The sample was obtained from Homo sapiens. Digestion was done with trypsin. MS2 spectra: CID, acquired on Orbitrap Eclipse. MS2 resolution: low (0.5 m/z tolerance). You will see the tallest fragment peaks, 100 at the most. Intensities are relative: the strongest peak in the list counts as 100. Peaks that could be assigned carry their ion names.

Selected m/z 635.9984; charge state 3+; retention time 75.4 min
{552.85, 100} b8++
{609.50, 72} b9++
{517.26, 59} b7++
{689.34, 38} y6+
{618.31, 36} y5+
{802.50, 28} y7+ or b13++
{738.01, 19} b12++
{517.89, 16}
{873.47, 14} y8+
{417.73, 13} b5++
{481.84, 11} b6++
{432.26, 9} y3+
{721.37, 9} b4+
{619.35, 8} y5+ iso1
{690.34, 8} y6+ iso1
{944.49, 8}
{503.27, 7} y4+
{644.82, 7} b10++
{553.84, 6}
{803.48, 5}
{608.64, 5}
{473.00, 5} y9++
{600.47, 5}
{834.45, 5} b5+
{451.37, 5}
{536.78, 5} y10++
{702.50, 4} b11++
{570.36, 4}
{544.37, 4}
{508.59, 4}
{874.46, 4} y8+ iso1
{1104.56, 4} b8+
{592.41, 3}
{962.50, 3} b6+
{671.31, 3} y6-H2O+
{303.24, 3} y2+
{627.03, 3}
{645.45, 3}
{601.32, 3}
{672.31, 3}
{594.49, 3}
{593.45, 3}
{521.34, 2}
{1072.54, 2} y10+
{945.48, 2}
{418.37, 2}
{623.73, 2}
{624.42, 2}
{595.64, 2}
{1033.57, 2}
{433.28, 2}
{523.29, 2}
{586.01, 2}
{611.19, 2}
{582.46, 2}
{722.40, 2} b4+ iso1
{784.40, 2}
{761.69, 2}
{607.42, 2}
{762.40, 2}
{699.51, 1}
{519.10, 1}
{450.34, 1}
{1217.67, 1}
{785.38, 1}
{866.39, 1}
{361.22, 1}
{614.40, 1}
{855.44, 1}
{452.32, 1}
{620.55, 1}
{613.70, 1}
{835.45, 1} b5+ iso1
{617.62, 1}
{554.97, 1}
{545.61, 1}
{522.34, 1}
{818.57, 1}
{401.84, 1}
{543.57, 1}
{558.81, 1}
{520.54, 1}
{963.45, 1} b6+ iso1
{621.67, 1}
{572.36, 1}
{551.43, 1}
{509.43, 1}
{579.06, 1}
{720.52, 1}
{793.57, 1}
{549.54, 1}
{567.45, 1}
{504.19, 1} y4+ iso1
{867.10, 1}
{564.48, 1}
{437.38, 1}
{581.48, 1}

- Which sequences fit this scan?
  [TMTpro]-QCANLQAAIADAEQR
Estimated confidence: 99%

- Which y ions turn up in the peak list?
  y2, y3, y4, y5, y6, y8, y9 and y10.

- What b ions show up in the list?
  b4, b5, b6, b7, b8, b9, b10, b11 and b12.

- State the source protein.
  Keratin, type II cytoskeletal 6A (KRT6A, P02538), residues 401 to 415 (not unique: other genes encoding it, 1).